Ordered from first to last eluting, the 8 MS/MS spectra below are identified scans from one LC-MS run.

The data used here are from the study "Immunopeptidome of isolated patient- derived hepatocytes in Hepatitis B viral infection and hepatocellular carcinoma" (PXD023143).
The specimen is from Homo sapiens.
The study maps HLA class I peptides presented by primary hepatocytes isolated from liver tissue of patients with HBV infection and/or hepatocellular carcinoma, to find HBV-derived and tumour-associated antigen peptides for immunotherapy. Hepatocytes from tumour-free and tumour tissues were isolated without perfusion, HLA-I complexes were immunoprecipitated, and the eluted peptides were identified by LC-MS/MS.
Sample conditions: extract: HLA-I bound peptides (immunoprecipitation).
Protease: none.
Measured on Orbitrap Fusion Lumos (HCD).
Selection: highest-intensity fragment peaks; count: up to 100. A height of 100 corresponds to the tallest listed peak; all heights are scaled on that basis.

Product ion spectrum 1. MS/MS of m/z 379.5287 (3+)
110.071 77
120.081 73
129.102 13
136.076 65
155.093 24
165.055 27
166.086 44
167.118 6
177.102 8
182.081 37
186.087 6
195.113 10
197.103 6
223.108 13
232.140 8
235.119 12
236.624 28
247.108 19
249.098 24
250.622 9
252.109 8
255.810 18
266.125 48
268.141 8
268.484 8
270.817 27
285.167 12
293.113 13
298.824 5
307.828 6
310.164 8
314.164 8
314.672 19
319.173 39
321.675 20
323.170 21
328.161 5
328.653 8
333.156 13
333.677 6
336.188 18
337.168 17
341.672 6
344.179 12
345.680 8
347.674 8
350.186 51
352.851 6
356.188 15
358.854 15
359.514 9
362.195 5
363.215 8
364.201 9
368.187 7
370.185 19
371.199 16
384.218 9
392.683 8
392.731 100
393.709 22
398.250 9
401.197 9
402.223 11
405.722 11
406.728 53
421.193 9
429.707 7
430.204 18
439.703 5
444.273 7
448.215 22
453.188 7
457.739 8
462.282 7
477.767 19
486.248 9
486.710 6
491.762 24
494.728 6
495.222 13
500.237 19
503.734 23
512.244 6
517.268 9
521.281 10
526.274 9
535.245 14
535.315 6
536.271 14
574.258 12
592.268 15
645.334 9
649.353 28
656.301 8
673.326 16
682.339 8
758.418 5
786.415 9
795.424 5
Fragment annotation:
110.071 imm(H)
120.081 imm(F)
166.086 y1
223.108 y2
333.156 y3-18
393.709 b6^2
398.250 b3
439.703 y7-17^2
448.215 y7^2
457.739 b7^2
486.248 b8^2
503.734 y8-17^2
512.244 y8^2
535.315 b4
536.271 int. QRHN
649.353 b5
758.418 a6
786.415 b6
Proposed peptides:
  IQRHNHQGF, probability 99%
Calculated monoisotopic mass: 1135.5635 Da; Mass error: +0.7 ppm; Source protein: 4-hydroxyphenylpyruvate dioxygenase (HPD, P32754); Protein positions: 351-359; Measured neutral mass: 1135.564 Da

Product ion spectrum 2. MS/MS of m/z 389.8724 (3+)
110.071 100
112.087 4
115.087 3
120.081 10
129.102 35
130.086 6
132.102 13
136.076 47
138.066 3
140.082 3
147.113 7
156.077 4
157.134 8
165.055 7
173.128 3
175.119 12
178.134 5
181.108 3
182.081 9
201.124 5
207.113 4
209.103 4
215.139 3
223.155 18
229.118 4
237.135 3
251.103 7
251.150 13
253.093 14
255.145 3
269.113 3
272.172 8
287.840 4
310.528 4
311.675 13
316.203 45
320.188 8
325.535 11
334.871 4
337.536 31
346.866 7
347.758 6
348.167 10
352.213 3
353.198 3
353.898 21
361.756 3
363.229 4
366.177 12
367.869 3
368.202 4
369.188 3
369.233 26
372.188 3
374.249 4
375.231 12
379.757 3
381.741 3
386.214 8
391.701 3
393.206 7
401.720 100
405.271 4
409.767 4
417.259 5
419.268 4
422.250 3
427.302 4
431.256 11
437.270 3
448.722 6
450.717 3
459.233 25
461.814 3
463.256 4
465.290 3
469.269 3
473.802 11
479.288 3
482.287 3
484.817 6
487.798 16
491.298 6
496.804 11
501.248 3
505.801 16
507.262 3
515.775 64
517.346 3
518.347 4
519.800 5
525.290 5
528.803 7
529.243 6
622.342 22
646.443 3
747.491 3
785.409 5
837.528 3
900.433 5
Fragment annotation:
110.071 imm(H)
112.087 imm(R-17)
136.076 imm(Y)
175.119 y1
201.124 int. LD-28
223.155 a2
229.118 int. LD
251.150 b2
255.145 y2-17
272.172 y2
311.675 y5-17^2
320.188 y5^2
348.167 b3-18
366.177 b3
368.202 y3-18
369.188 y3-17
386.214 y3
391.701 b6^2
393.206 y6-17^2
401.720 y6^2
448.722 b7^2
450.717 y7-17^2
459.233 y7^2
501.248 a4
507.262 y8-17^2
515.775 y8^2
525.290 y4-17
529.243 b4
622.342 y5-17
785.409 y6-17
900.433 y7-17
Proposed peptides:
  HLDYPRNPR, probability 99%
Calculated monoisotopic mass: 1166.5945 Da; Mass error: +0.8 ppm; Source protein: Alpha-mannosidase 2 (MAN2A1, Q16706); Protein positions: 30-38; Measured neutral mass: 1166.595 Da

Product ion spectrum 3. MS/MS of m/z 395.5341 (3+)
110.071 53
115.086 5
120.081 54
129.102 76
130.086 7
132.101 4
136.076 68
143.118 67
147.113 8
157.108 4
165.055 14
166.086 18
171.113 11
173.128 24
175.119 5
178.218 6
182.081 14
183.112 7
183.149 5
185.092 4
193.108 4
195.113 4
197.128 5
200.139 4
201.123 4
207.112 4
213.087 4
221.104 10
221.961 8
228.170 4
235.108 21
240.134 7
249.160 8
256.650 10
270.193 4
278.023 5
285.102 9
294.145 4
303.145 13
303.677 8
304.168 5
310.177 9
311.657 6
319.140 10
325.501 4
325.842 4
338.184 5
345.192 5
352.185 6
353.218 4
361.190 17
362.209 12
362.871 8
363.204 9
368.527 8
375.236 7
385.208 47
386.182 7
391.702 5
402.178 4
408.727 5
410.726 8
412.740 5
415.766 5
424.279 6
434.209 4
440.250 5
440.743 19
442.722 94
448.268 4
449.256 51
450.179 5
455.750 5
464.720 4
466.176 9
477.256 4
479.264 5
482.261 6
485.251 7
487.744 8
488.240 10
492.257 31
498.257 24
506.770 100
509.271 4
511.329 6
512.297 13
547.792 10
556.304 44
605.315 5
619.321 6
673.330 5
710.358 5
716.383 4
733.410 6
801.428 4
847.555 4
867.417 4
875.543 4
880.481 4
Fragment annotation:
110.071 imm(H)
120.081 b2-18^2
166.086 y1
240.134 b2-17
303.145 y2
353.218 b3-17
386.182 y3-64
450.179 y3
464.720 y7^2
482.261 b4-17
485.251 y4-64
619.321 b5-17
Proposed peptides:
  KQLEHVM(+15.99)HF, probability 90%
Calculated monoisotopic mass: 1183.5808 Da; Mass error: -0.3 ppm; Source protein: Transcription intermediary factor 1-alpha (TRIM24, O15164); Protein positions: 354-362; Measured neutral mass: 1183.580 Da

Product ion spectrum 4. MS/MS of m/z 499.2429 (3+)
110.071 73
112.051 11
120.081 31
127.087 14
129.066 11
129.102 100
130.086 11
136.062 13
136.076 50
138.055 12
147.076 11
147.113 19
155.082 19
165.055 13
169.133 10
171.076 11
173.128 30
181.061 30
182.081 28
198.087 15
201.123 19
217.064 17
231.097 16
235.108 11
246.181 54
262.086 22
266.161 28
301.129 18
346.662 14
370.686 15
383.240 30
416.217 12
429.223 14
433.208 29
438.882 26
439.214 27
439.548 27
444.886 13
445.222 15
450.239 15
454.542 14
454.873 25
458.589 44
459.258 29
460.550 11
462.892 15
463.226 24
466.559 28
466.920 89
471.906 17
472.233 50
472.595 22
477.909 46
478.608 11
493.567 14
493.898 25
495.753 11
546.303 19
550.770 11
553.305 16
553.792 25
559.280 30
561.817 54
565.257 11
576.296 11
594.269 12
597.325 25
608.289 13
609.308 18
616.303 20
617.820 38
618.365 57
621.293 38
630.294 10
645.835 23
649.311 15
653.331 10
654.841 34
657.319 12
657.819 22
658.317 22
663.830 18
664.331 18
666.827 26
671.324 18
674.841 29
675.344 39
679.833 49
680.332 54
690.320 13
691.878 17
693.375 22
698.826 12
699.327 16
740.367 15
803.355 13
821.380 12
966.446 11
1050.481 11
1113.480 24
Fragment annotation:
110.071 imm(H)
120.081 imm(F)
136.076 imm(Y)
198.087 b2-64
246.181 y2
262.086 b2
383.240 y3
477.909 parent-64^3
493.567 parent-17^3
493.898 parent-17^3 M+1
546.303 y4
553.792 y8^2
609.308 y9-17^2
617.820 y9^2
674.841 y10^2
675.344 y10^2 M+1
693.375 y5
1113.480 b8
Proposed peptides:
  M(+15.99)NQREQFYHKV, probability 99%
Calculated monoisotopic mass: 1494.7038 Da; Mass error: +2.1 ppm; Source protein: Hydroxymethylglutaryl-CoA synthase, mitochondrial (HMGCS2, P54868); Protein positions: 464-474; Measured neutral mass: 1494.707 Da

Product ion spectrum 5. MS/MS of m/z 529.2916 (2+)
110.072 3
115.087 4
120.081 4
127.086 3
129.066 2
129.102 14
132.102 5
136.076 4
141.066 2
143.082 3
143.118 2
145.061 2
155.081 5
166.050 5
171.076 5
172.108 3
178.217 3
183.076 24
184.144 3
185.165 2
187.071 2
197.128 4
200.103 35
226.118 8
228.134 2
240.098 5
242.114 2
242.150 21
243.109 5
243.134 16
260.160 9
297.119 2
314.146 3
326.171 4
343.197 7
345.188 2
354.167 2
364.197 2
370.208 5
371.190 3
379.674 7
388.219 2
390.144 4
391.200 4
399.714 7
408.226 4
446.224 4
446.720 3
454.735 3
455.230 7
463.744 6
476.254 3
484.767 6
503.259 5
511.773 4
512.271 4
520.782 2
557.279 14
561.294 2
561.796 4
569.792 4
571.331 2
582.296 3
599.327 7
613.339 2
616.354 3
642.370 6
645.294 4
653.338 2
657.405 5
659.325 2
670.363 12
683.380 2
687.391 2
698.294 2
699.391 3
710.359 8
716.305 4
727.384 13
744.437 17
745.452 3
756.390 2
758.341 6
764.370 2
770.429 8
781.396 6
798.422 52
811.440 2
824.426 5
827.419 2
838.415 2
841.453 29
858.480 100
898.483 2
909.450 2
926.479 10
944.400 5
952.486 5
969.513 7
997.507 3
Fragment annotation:
132.102 y1
172.108 a2
183.076 b2-17
200.103 b2
242.150 y2-18
243.109 int. QN
243.134 y2-17
260.160 y2
297.119 b3-17
314.146 b3
370.208 y3-18
371.190 y3-17
388.219 y3
391.200 b7-17^2
399.714 b7^2
454.735 b8-18^2
455.230 b8-17^2
463.744 b8^2
484.767 y8-18^2
520.782 parent-17^2
557.279 b5
642.370 a6
653.338 b6-17
657.405 y5
670.363 b6
744.437 y6
770.429 a7
781.396 b7-17
798.422 b7
841.453 y7-17
858.480 y7
898.483 a8
909.450 b8-17
926.479 b8
969.513 y8-17
Proposed peptides:
  AQNSRIQQL, probability 99%
Calculated monoisotopic mass: 1056.5676 Da; Mass error: +1.0 ppm; Source protein: Angiopoietin-related protein 4 (ANGPTL4, Q9BY76); Protein positions: 111-119; Measured neutral mass: 1056.569 Da

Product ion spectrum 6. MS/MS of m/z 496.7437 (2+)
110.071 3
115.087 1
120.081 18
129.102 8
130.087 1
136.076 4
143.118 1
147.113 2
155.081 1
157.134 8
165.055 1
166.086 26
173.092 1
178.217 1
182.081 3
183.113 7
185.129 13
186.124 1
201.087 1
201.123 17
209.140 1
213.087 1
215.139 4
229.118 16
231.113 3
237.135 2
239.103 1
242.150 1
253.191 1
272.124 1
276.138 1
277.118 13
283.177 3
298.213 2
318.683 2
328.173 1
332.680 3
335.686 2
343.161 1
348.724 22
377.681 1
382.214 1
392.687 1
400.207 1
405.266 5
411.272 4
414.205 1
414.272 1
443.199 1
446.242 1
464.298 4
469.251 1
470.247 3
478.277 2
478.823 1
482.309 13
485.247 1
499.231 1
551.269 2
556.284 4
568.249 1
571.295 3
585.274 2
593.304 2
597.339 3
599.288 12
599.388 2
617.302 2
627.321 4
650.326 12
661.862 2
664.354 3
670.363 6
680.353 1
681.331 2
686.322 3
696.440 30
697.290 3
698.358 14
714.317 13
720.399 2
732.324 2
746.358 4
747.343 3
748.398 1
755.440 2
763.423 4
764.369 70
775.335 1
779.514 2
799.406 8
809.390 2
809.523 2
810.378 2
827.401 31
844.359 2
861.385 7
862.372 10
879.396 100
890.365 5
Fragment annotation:
120.081 imm(F)
166.086 y1
173.092 int. AE-28
201.087 int. AE
201.123 a2
229.118 b2
272.124 int. AAE
277.118 y2-18
328.173 int. NGR
343.161 b3
414.205 b8^2
443.199 int. DNGR
556.284 b5
593.304 y5
627.321 b6
650.326 y6
670.363 a7
680.353 b7-18
681.331 b7-17
698.358 b7
746.358 y7-18
747.343 y7-17
764.369 y7
799.406 a8
809.390 b8-18
810.378 b8-17
827.401 b8
861.385 y8-18
862.372 y8-17
879.396 y8
Proposed peptides:
  IDNGRAAEF, probability 99%
Calculated monoisotopic mass: 991.4723 Da; Mass error: +0.5 ppm; Source protein: Zinc finger CCHC-type and RNA-binding motif-containing protein 1 (ZCRB1, Q8TBF4); Protein positions: 87-95; Measured neutral mass: 991.473 Da

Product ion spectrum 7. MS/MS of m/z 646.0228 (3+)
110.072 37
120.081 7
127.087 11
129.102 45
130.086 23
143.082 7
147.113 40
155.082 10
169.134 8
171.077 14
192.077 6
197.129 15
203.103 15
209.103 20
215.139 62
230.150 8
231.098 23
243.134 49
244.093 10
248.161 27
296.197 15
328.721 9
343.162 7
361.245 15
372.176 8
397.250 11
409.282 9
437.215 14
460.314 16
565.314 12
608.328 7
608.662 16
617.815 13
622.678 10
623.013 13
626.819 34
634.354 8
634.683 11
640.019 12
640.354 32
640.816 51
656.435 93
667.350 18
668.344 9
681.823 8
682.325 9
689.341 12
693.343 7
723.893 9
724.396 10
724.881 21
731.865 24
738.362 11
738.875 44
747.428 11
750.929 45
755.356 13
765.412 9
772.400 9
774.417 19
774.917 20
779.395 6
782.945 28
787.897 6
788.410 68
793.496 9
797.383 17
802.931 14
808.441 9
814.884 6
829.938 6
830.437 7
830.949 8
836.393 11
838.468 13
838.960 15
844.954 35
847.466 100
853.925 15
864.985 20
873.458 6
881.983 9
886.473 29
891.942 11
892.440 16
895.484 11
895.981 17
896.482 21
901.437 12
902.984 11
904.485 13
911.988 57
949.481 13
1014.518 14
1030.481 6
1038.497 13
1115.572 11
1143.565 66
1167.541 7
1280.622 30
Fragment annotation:
110.072 imm(H)
129.102 y1-18
130.086 y1-17
147.113 y1
169.134 int. PV-28
197.129 int. PV
215.139 a2
230.150 y2-18
243.134 b2
248.161 y2
296.197 int. PVV
328.721 y6^2
361.245 y3
372.176 b3
397.250 y7^2
409.282 int. PVVL
460.314 y4
565.314 y15^3
608.328 y16^3
640.019 parent-18^3
640.816 b11^2
656.435 y6
689.341 b12^2
738.875 b13^2
747.428 y13^2
782.945 y14^2
788.410 b14^2
793.496 y7
838.468 y15-18^2
838.960 y15-17^2
844.954 b15^2
847.466 y15^2
886.473 b8
895.484 b16^2
895.981 b16^2 M+1
896.482 b16^2 M+2
902.984 y16-18^2
911.988 y16^2
1014.518 b9
1115.572 a10
1143.565 b10
1280.622 b11
Proposed peptides:
  LEEATRVSQEHPVVLTK, probability 99%
Calculated monoisotopic mass: 1935.0425 Da; Mass error: +2.1 ppm; Source protein: Carbamoyl-phosphate synthase [ammonia], mitochondrial (CPS1, P31327); Protein positions: 1152-1168; Measured neutral mass: 1935.047 Da

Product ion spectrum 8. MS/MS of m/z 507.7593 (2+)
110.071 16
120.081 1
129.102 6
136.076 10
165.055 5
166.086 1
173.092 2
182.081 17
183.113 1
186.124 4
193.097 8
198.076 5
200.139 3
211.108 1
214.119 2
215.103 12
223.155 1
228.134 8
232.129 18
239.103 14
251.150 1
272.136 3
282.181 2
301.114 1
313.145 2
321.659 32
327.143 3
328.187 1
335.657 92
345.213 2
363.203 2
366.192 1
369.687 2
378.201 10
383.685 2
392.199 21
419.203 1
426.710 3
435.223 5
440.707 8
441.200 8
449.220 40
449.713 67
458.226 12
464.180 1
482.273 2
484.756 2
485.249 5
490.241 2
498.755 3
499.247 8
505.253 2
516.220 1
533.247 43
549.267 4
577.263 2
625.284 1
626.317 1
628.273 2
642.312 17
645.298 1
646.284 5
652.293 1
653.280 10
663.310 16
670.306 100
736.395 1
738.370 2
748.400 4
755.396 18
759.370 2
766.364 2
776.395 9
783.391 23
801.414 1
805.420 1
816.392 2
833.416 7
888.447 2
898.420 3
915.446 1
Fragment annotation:
110.071 imm(H)
120.081 imm(F)
214.119 y2-18
215.103 y2-17
223.155 int. HI-28
228.134 int. IN
232.129 y2
251.150 int. HI
272.136 b2
327.143 b5-17^2
328.187 y3-17
335.657 b5^2
345.213 y3
383.685 b6-17^2
392.199 b6^2
419.203 b3
440.707 b7-17^2
449.220 b7^2
482.273 y4
498.755 parent-18^2
499.247 parent-17^2
505.253 a4
516.220 b4-17
533.247 b4
642.312 a5
652.293 b5-18
653.280 b5-17
670.306 b5
755.396 a6
766.364 b6-17
783.391 b6
Proposed peptides:
  RDFNHINV, probability 99%
Calculated monoisotopic mass: 1013.5043 Da; Mass error: -0.2 ppm; Source protein: Large ribosomal subunit protein uL6 (RPL9, P32969); Protein positions: 36-43; Measured neutral mass: 1013.504 Da
Probable second peptide in the scan: KAYGENIGY [z=2] - y1 182.081, b2 200.139, y2 239.103, b3 363.203, b5 549.267, b6 663.310, b7 776.395, b8 833.416